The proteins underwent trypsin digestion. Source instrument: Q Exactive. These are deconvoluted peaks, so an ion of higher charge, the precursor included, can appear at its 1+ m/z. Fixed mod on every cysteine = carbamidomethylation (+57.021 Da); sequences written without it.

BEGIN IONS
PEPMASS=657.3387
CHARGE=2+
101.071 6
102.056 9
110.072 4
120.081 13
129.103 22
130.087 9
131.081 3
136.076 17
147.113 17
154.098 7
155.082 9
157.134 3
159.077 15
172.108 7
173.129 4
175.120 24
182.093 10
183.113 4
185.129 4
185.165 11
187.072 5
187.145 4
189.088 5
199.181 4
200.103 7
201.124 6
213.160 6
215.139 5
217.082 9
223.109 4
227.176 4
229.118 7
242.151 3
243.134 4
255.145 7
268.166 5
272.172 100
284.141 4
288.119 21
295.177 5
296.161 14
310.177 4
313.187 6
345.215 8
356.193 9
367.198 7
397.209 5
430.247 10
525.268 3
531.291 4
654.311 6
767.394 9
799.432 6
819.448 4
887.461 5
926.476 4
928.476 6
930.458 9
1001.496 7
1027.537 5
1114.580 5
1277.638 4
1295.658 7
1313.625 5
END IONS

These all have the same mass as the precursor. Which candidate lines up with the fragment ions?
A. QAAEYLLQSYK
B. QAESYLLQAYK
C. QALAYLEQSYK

(C)

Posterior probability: 99%
Peak annotations:
129.103: y1-H2O
147.113: y1
136.076: imm(Y)
296.161: b3-NH3
182.093: b2-H2O
102.056: imm(E)
767.394: y6
130.087: y1-NH3
930.458: y7
172.108: a2
200.103: b2
367.198: b4-NH3
1001.496: y8
101.071: a1
654.311: y5
313.187: b3
397.209: y3
295.177: b3-H2O
1114.580: y9
310.177: y2
525.268: y4